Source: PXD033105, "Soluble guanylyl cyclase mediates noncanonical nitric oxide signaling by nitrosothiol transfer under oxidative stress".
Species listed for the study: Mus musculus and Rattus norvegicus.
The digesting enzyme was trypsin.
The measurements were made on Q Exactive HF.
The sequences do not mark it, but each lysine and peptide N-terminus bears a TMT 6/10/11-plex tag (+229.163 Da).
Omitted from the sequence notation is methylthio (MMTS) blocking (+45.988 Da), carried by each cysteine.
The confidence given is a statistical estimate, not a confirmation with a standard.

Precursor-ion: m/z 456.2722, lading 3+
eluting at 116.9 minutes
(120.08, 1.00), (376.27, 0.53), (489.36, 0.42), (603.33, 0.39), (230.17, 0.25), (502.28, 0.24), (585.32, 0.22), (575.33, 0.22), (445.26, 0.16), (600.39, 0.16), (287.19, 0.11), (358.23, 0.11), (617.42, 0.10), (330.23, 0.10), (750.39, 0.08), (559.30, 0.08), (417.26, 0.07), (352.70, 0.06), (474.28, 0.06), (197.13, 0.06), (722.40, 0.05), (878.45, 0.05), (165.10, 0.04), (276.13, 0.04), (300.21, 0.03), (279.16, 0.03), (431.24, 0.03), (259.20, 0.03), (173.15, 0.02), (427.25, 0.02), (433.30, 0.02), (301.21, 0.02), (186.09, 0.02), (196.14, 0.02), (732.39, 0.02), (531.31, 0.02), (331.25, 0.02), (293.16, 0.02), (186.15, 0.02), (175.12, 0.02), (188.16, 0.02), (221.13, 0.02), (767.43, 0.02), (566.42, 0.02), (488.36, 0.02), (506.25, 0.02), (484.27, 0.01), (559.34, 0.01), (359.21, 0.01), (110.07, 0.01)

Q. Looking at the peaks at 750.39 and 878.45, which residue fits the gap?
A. They sit 128.06 apart, and that matches glutamine (Q) (residue mass 128.06).

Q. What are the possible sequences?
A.
1) GASGTFQLK - almost certain

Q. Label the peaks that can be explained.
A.
| m/z | ion |
|---|---|
| 120.08 | F immonium |
| 230.17 | whole tag |
| 259.20 | a1 |
| 276.13 | int(FQ) |
| 287.19 | b1 |
| 330.23 | a2 |
| 358.23 | b2 |
| 376.27 | y1 |
| 417.26 | a3 |
| 427.25 | b3-H2O |
| 445.26 | b3 |
| 474.28 | a4 |
| 484.27 | b4-H2O |
| 489.36 | y2 |
| 502.28 | b4 |
| 575.33 | a5 |
| 585.32 | b5-H2O |
| 600.39 | y3-NH3 |
| 603.33 | b5 |
| 617.42 | y3 |
| 722.40 | a6 |
| 732.39 | b6-H2O |
| 750.39 | b6 |
| 878.45 | b7 |

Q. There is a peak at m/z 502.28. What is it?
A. m/z 502.28: b4, the first 4 residues (GASG), charge 1+.

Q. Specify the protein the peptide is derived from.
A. Heterochromatin protein 1-binding protein 3 (Hp1bp3, Q3TEA8, Mus musculus), residues 321 to 329; number of other genes with the same peptide: 1.